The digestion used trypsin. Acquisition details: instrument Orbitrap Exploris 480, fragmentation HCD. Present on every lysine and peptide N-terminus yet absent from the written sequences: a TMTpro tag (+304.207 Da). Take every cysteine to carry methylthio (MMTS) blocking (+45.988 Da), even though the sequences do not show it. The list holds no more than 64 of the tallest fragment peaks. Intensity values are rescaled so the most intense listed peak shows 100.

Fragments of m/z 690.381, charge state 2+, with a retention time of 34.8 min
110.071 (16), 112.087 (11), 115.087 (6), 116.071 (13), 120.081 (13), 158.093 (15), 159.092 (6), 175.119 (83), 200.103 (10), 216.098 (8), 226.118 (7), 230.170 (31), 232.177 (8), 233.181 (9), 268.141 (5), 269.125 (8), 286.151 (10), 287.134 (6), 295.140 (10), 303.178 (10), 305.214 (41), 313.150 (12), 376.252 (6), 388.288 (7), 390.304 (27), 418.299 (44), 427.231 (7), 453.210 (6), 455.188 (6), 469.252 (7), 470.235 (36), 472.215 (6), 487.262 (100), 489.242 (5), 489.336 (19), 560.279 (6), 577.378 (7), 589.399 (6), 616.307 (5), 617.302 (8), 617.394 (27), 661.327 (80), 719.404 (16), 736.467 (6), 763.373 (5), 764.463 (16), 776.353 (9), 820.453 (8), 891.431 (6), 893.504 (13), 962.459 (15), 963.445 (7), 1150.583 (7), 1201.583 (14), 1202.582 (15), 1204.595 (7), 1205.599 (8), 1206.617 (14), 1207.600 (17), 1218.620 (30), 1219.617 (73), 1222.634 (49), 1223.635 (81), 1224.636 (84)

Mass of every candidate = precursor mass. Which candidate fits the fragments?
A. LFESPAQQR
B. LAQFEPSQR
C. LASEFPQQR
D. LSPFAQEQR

Candidate B.

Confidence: 99%
Fragment matches: [(175.119, "y1"), (303.178, "y2"), (487.262, "y4"), (616.307, "y5"), (763.373, "y6"), (891.431, "y7"), (418.299, "b1"), (489.336, "b2"), (617.394, "b3"), (764.463, "b4"), (893.504, "b5"), (158.093, "y1-NH3"), (286.151, "y2-NH3"), (469.252, "y4-H2O"), (470.235, "y4-NH3"), (390.304, "a1"), (589.399, "a3"), (736.467, "a4"), (295.140, "PSQ-H2O internal"), (313.150, "PSQ internal"), (112.087, "R-NH3 immonium"), (120.081, "F immonium"), (305.214, "whole tag")]